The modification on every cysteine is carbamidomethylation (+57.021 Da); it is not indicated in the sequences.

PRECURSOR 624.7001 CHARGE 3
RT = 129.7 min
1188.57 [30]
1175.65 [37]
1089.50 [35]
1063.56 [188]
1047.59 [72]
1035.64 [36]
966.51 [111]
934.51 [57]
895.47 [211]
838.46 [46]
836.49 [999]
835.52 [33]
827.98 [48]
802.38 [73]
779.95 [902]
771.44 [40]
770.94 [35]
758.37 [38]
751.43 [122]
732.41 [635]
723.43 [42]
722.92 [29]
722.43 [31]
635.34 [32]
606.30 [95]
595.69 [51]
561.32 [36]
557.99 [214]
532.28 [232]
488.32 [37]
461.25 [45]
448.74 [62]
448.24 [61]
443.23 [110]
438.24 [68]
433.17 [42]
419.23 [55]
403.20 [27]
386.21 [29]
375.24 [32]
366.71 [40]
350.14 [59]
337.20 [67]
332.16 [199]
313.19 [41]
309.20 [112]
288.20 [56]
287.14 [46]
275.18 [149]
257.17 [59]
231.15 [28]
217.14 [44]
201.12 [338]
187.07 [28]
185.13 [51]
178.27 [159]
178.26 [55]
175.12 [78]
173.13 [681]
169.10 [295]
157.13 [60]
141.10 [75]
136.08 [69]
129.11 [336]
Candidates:
1. SLLGGIRPQLPDHILSR: confident
Modified residues: none
Calculated monoisotopic mass: 1871.0741 Da
Precursor error: +2.3 ppm
Backbone bonds with an ion: 11 of 16
Source protein: Methionine import ATP-binding protein MetN (metN, Q2K284)
Taxon: Rhizobium etli
Measured neutral mass: 1871.078 Da
Order not shown by the fragments: I6-R7, P8-L10, P11-D12, L15-S16
Peak annotations: [(173.13, "a2"), (175.12, "y1"), (201.12, "b2"), (313.19, "y5++"), (375.24, "y3"), (419.23, "y7++"), (488.32, "y4"), (557.99, "y15+++"), (595.69, "y16+++"), (722.92, "y12++"), (723.43, "y12++ M+1"), (751.43, "y13++"), (770.94, "y14-H2O++"), (771.44, "y14-NH3++"), (779.95, "y14++"), (827.98, "y15-NH3++"), (836.49, "y15++"), (1035.64, "b10"), (1175.65, "y10")]

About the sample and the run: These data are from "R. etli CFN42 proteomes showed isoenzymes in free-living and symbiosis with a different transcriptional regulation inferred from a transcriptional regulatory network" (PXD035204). Species sampled: Rhizobium etli CFN 42. Cells lysed in urea/CHAPS, reduced, alkylated with IAA, ethanol-precipitated, lysines chemically acetylated, trypsin-digested, SDC removed; nano-LC-MS/MS on Orbitrap, MaxQuant label-free identification. The sample: strain: CFN42; material: free-living cells; setting: free-living culture; time: 6 h growth; medium: minimal medium with ammonium chloride and succinate. For digestion, trypsin was used. Spectra were recorded on LTQ using HCD fragmentation.